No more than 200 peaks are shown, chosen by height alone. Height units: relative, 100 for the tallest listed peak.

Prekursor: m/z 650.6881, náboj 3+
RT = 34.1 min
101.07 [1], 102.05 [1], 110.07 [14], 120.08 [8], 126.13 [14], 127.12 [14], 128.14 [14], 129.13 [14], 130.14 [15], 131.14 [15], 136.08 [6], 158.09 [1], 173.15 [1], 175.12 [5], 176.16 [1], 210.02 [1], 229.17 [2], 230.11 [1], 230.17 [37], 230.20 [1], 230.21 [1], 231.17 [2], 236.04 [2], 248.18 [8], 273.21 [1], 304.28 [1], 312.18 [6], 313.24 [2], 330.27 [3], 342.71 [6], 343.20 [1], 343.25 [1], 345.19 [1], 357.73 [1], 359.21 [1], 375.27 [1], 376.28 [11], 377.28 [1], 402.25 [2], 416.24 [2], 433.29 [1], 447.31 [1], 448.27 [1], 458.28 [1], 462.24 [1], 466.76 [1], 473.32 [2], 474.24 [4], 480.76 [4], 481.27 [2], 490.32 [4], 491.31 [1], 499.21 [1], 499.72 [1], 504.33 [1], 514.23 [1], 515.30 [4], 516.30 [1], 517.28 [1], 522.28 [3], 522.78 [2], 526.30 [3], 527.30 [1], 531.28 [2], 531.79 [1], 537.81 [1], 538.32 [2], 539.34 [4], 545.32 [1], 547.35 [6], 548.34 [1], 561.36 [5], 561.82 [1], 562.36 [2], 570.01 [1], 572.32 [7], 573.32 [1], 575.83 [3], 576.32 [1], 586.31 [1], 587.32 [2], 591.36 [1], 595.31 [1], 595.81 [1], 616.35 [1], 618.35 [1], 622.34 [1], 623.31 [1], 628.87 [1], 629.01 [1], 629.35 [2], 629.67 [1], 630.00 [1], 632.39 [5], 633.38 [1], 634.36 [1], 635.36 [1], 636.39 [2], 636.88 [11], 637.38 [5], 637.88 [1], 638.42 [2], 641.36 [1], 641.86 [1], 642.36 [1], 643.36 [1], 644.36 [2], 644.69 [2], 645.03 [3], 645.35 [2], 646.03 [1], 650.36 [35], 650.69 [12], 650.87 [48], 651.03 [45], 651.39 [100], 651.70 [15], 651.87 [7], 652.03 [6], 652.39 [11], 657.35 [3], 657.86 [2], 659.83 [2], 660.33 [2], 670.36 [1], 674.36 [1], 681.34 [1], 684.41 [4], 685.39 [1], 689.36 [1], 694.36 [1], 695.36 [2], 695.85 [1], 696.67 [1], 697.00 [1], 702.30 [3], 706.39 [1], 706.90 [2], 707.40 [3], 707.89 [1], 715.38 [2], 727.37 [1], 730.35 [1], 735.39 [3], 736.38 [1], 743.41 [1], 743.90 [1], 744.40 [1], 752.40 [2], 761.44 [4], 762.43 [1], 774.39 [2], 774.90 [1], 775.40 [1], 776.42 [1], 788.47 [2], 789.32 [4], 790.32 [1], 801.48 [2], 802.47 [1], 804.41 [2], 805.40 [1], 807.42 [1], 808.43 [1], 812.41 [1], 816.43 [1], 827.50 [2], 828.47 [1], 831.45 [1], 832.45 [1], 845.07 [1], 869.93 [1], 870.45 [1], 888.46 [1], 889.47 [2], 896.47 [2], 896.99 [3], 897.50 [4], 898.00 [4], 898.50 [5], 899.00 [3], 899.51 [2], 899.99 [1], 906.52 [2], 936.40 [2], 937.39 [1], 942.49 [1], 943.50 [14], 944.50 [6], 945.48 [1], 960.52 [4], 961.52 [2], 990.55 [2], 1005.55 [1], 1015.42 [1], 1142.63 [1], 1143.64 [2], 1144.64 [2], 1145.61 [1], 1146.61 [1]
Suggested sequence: [TMT6plex]-AFVHFETQEAANK[TMT6plex], probability 99%
PTMs: a TMT 6/10/11-plex tag on the N-terminus and a TMT 6/10/11-plex tag on K13 | Mass error: +0.6 ppm | Explained intensity: 30% | Bond coverage: 10 of 12 | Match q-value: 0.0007 | Observed mass: 1949.042 Da
Matched peaks: {"376.28": "y1", "490.32": "y2", "561.36": "y3", "632.39": "y4", "761.44": "y5", "990.55": "y7", "547.35": "b3", "684.41": "b4", "342.71": "b4^2", "416.24": "b5^2", "960.52": "b6", "480.76": "b6^2", "531.28": "b7^2", "659.83": "b9^2", "695.36": "b10^2", "522.28": "b7-H2O^2", "586.31": "b8-H2O^2", "273.21": "a1", "650.69": "p^3", "101.07": "immonium Q", "102.05": "immonium E", "110.07": "immonium H", "120.08": "immonium F", "230.17": "intact tag", "126.13": "reporter", "127.12": "reporter", "128.14": "reporter", "129.13": "reporter", "130.14": "reporter", "131.14": "reporter", "231.17": "intact tag iso1", "481.27": "b6^2 iso1", "522.78": "b7-H2O^2 iso1", "531.79": "b7^2 iso1", "562.36": "y3 iso1", "660.33": "b9^2 iso1", "961.52": "b6 iso1"}

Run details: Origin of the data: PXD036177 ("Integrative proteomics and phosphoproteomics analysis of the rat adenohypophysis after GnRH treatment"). Species: Rattus norvegicus. Experimental condition: material: adenohypophysis; multiplexed conditions: negative control and GnRH (gonadorelin) treated. The peptides result from digestion with trypsin. These are HCD spectra acquired on Q Exactive HF.